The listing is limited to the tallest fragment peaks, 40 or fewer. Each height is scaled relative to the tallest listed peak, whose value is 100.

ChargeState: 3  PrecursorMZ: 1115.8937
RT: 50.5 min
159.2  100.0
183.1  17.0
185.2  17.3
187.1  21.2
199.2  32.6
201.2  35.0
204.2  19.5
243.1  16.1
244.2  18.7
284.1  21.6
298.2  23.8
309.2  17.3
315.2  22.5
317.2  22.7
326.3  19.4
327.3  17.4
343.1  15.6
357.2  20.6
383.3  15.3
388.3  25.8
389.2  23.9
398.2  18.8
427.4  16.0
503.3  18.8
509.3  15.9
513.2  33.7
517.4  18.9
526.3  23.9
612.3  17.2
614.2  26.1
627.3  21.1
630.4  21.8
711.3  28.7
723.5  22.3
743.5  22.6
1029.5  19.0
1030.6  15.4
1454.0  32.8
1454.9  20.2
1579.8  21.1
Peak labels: y2 +GK (204.2), y3 +L (317.2), y4 +A (388.3), y5 +E (517.4), y6 +L (630.4), y7 +I (743.5), y14 (1454.0), b3 +DLN (343.1), b9 (1029.5), y2-NH3 (187.1), b3-NH3 (326.3), a2 (201.2), a3 (315.2), immonium W (159.2), b9 isotope (1030.6), y14 isotope (1454.9)
ID: DLNSYLADHSYIEGWQPTQADVVILEALGK [probable]
PTMs: none; Theoretical neutral mass: 3344.6565 Da; Mass error: +0.8 ppm; Backbone bonds with an ion: 9 of 29; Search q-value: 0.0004; Protein: Elongation factor 1-beta' (552649, A0A7M7R9H2); Location: 14-43; Protein's organism: Apis mellifera; Precursor neutral mass: 3344.659 Da

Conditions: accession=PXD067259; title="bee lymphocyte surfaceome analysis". Organism of origin: Apis mellifera. The sample: material: hemocytes; extract: cell-surface tryptic shaving peptides. Peptides were produced with trypsin as the protease. The measurements used Orbitrap Exploris 240 as the mass spectrometer and HCD for fragmentation. The fragment scans are low resolution (about ±0.5 m/z).